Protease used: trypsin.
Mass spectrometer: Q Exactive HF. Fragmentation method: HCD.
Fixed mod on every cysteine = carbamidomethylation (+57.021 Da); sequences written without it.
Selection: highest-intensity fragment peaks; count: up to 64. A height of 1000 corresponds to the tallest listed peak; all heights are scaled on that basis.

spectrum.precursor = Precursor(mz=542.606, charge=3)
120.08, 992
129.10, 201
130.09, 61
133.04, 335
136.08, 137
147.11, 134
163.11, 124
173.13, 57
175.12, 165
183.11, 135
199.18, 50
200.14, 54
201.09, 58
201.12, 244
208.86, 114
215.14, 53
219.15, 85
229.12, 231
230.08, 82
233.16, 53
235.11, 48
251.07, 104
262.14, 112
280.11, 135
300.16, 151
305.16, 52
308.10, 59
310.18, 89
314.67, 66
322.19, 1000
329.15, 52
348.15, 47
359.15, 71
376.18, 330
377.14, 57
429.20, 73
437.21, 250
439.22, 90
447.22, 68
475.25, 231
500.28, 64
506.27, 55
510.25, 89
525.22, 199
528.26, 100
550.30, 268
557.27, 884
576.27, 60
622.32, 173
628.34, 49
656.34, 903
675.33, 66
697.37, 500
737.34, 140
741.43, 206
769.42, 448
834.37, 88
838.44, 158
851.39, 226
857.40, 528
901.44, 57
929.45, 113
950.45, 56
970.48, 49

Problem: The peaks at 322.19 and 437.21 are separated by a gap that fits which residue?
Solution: The peaks are 115.02 apart, matching aspartate (D) with residue mass 115.03.

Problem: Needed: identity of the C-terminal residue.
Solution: The residue is arginine (R).

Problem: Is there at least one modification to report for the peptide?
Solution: No reportable modification.

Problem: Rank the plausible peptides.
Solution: {"IRDGDVLCFIDFR": "90%"}

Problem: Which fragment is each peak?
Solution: imm. F = 120.08; imm. C(cam) = 133.04; y1 = 175.12; int(CF-CO) = 280.11; y2-NH3 = 305.16; int(CF) = 308.10; y2 = 322.19; y6^2 = 429.20; y3 = 437.21; y4 = 550.30; b5 = 557.27; a6 = 628.34; b6 = 656.34; y5 = 697.37; a7 = 741.43; b7 = 769.42; y6 = 857.40; b8 = 929.45; y7 = 970.48
Probably mixed in: EVVEAFVNDFVNDK [z=3] - y1 = 147.11; b2 = 229.12; y2 = 262.14; y3 = 376.18; y4 = 475.25; b5 = 528.26; y5 = 622.32; y6 = 737.34; y7 = 851.39